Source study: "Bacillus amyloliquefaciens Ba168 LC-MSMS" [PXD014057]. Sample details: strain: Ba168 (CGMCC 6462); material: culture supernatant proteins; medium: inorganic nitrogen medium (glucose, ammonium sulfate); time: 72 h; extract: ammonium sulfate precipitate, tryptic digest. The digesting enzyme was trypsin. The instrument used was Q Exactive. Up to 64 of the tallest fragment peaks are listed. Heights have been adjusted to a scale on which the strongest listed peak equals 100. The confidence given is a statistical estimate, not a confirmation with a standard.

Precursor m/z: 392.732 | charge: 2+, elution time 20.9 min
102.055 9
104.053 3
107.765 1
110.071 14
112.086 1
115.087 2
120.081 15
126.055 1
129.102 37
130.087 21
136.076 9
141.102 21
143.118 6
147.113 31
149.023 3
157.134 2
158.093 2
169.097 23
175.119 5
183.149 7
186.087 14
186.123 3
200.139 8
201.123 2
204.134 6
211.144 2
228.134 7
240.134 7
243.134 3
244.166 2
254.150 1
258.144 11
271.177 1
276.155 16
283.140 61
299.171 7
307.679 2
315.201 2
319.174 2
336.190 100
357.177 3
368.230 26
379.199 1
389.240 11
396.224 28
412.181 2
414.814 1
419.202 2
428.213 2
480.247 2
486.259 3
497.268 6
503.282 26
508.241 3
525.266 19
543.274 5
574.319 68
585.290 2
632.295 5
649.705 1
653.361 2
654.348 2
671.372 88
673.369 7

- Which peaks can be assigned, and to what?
  * 147.113 = y1
* 276.155 = y2
* 389.240 = y3
* 503.282 = y4
* 574.319 = y5
* 671.372 = y6
* 336.190 = y6^2
* 211.144 = b2
* 396.224 = b4
* 129.102 = y1-18
* 130.087 = y1-17
* 258.144 = y2-18
* 486.259 = y4-17
* 653.361 = y6-18
* 654.348 = y6-17
* 379.199 = b4-17
* 183.149 = a2
* 368.230 = a4
* 141.102 = internal-PA-28
* 158.093 = internal-AN-28
* 169.097 = internal-PA
* 186.087 = internal-AN
* 200.139 = internal-NI-28
* 228.134 = internal-NI
* 243.134 = internal-IE
* 283.140 = internal-PAN
* 299.171 = internal-ANI
* 357.177 = internal-NIE
* 428.213 = internal-ANIE
* 525.266 = internal-PANIE
* 102.055 = Imm-E

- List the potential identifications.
  IPANIEK (0.99)

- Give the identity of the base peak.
  m/z 336.190: y6^2, the last 6 residues (PANIEK), charge 2+.

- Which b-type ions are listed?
  b2 and b4.

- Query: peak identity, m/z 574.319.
  m/z 574.319 is y5: the last 5 residues (ANIEK), charge 1+.

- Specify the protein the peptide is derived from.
  Chemical-damaging agent resistance protein C (BKP66_16650, A0AAP7N4R4), residues 99 to 105 (not unique: other genes encoding it, 1).